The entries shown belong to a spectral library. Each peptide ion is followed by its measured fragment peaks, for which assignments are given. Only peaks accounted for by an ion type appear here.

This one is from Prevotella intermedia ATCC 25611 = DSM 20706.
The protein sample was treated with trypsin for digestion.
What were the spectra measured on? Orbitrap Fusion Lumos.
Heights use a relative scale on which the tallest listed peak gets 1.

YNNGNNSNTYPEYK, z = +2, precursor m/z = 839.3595
```text
129.10 ... 0.092 = y1-H2O
130.09 ... 0.047 = y1-NH3
136.08 ... 0.569 = imm(Y)
147.11 ... 0.103 = y1
227.10 ... 0.127 = internal PE
278.11 ... 0.206 = b2
292.16 ... 0.069 = y2-H2O
310.18 ... 0.406 = y2
375.13 ... 0.058 = b3-NH3
390.17 ... 0.081 = internal YPE
421.21 ... 0.095 = y3-H2O
536.27 ... 1.000 = y4
699.33 ... 0.114 = y5
800.38 ... 0.089 = y6
914.42 ... 0.073 = y7
1001.45 ... 0.144 = y8
1115.50 ... 0.073 = y9
1286.56 ... 0.064 = y11
```
Estimated probability: 99%

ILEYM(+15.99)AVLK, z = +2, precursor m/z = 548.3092
```text
84.08 ... 0.037 = imm(K-NH3)
86.10 ... 1.000 = imm(L/I)
102.05 ... 0.033 = imm(E)
129.10 ... 0.118 = y1-H2O
130.09 ... 0.061 = y1-NH3
136.08 ... 0.082 = imm(Y)
147.11 ... 0.109 = y1
199.18 ... 0.603 = a2
227.18 ... 0.196 = b2
260.20 ... 0.061 = y2
359.26 ... 0.032 = y3
430.30 ... 0.061 = y4
511.19 ... 0.067 = internal EYM(+15.99)A
513.34 ... 0.029 = y5-CH4SO
676.40 ... 0.077 = y6-CH4SO
740.40 ... 0.121 = y6
805.44 ... 0.218 = y7-CH4SO
869.44 ... 0.270 = y7
918.53 ... 0.083 = y8-CH4SO
982.53 ... 0.110 = y8
```
Estimated probability: 99%

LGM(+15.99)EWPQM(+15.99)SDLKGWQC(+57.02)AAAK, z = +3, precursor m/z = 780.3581
```text
129.10 ... 0.253 = y1-H2O
130.09 ... 0.073 = y1-NH3
147.11 ... 0.135 = y1
159.09 ... 0.128 = imm(W)
171.11 ... 0.099 = b2
205.06 ... 0.149 = internal GM(+15.99)
218.15 ... 0.127 = y2
226.12 ... 0.215 = internal PQ
249.09 ... 0.056 = internal M(+15.99)E-CO
254.15 ... 0.073 = b3-CH4SO
259.07 ... 0.057 = internal M(+15.99)E-H2O
277.08 ... 0.152 = internal M(+15.99)E
289.19 ... 0.125 = y3
318.15 ... 0.185 = b3
334.11 ... 0.200 = internal GM(+15.99)E
360.22 ... 0.056 = y4
373.15 ... 0.094 = internal PQM(+15.99)
383.19 ... 0.070 = b4-CH4SO
419.20 ... 0.075 = a4
447.19 ... 0.177 = b4
463.16 ... 0.093 = internal M(+15.99)EW
510.26 ... 0.067 = y9++
520.18 ... 0.069 = internal GM(+15.99)EW
520.25 ... 0.115 = y5
566.80 ... 0.066 = y10++
569.27 ... 0.156 = b5-CH4SO
575.21 ... 0.192 = internal PQM(+15.99)SD
605.27 ... 0.139 = a5
633.27 ... 0.113 = b5
648.31 ... 0.108 = y6
741.34 ... 0.069 = y13++
741.84 ... 0.073 = y13++ isotope
796.87 ... 0.085 = y14-NH3++
805.38 ... 0.068 = y14++
821.90 ... 0.651 = y15-CH4SO++
834.39 ... 0.067 = y7
853.90 ... 1.000 = y15++
891.41 ... 0.449 = y8
914.94 ... 0.107 = y16-CH4SO++
946.94 ... 0.156 = y16++
947.44 ... 0.197 = y16++ isotope
1011.46 ... 0.067 = y17++
1019.51 ... 0.173 = y9
1132.59 ... 0.110 = y10
1334.65 ... 0.116 = y12
1417.68 ... 0.084 = y13-CH4SO
1481.68 ... 0.063 = y13
1706.80 ... 0.053 = y15
```
Estimated probability: 99%

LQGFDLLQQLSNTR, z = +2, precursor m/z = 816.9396
```text
101.07 ... 0.044 = imm(Q)
120.08 ... 0.083 = imm(F)
158.09 ... 0.046 = y1-NH3
175.12 ... 0.176 = y1
186.09 ... 0.075 = internal QG
201.12 ... 0.046 = internal LS
214.16 ... 0.056 = a2
225.12 ... 0.263 = b2-NH3
242.15 ... 0.612 = b2
259.14 ... 0.042 = y2-NH3
276.17 ... 0.068 = y2
299.17 ... 0.269 = b3
320.12 ... 0.174 = internal GFD
333.16 ... 0.110 = internal QGF
342.20 ... 0.044 = internal DLL
373.18 ... 0.044 = y3-NH3
390.21 ... 0.118 = y3
433.21 ... 0.136 = internal GFDL
448.18 ... 0.081 = internal QGFD
477.24 ... 0.417 = y4
543.26 ... 0.079 = b5-H2O
544.24 ... 0.097 = b5-NH3
561.27 ... 0.090 = b5
590.33 ... 0.290 = y5
646.36 ... 0.068 = a6
656.34 ... 0.043 = b6-H2O
674.35 ... 0.055 = b6
700.37 ... 0.054 = y6-H2O
701.36 ... 0.081 = y6-NH3
718.39 ... 0.437 = y6
751.39 ... 0.067 = y13-H2O++
828.43 ... 0.069 = y7-H2O
829.42 ... 0.192 = y7-NH3
846.44 ... 0.855 = y7
942.50 ... 0.074 = y8-NH3
959.53 ... 0.690 = y8
1072.61 ... 0.470 = y9
1170.61 ... 0.069 = y10-NH3
1187.64 ... 0.472 = y10
1334.71 ... 0.097 = y11
1335.71 ... 0.141 = y11 isotope
1374.71 ... 0.100 = y12-NH3
1391.73 ... 1.000 = y12
1502.76 ... 0.051 = y13-NH3
1503.77 ... 0.053 = y13-NH3 isotope
```
Estimated probability: 99%

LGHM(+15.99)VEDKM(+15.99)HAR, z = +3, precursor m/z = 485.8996
```text
110.07 ... 0.712 = imm(H)
171.11 ... 0.146 = b2
175.12 ... 0.345 = y1
192.11 ... 0.159 = y3++
246.16 ... 0.301 = y2
290.16 ... 0.126 = b3-H2O
297.68 ... 0.314 = y5-CH4SO++
308.17 ... 0.494 = b3
329.68 ... 0.354 = y5++
355.19 ... 0.200 = y6-CH4SO++
383.22 ... 0.822 = y3
387.19 ... 0.327 = y6++
429.20 ... 0.787 = y10+++
448.20 ... 0.451 = y11+++
451.71 ... 0.121 = y7++
455.21 ... 0.198 = b4
464.57 ... 1.000 = precursor-CH4SO+++
466.25 ... 0.670 = y4-CH4SO
469.25 ... 0.142 = y8-CH4SO++
501.25 ... 0.313 = y8++
530.25 ... 0.362 = y4
542.76 ... 0.646 = y9-CH4SO++
574.77 ... 0.274 = y9++
594.35 ... 0.122 = y5-CH4SO
611.29 ... 0.284 = y10-CH4SO++
639.80 ... 0.490 = y11-CH4SO++
643.29 ... 0.140 = y10++
658.35 ... 0.125 = y5
671.80 ... 0.234 = y11++
709.38 ... 0.161 = y6-CH4SO
734.34 ... 0.124 = b7-CH4SO
838.42 ... 0.120 = y7-CH4SO
1001.49 ... 0.118 = y8
```
Estimated probability: 99%

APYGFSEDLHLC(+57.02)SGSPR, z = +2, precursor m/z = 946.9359
```text
120.08 ... 0.136 = imm(F)
133.04 ... 0.170 = imm(C(cam))
136.08 ... 0.334 = imm(Y)
141.10 ... 0.407 = a2
169.10 ... 0.494 = b2
175.12 ... 0.289 = y1
255.15 ... 0.151 = y2-NH3
272.17 ... 0.184 = y2
314.15 ... 0.195 = b3-H2O
318.15 ... 0.227 = internal PYG
389.18 ... 0.286 = b4
416.23 ... 0.116 = y4
465.21 ... 0.141 = internal PYGF
503.26 ... 0.208 = y5
663.29 ... 0.686 = y6
679.31 ... 0.120 = y12++
752.85 ... 0.125 = y13++
776.37 ... 0.661 = y7
781.36 ... 0.385 = y14++
862.89 ... 0.295 = y15++
867.36 ... 0.111 = b8
911.42 ... 0.323 = y16++
913.43 ... 0.832 = y8
937.93 ... 0.159 = precursor-H2O++
1026.52 ... 0.778 = y9
1141.54 ... 0.478 = y10
1270.59 ... 0.443 = y11
1357.62 ... 1.000 = y12
1504.68 ... 0.264 = y13
1544.69 ... 0.121 = y14-NH3
1561.71 ... 0.795 = y14
1724.78 ... 0.520 = y15
```
Estimated probability: 99%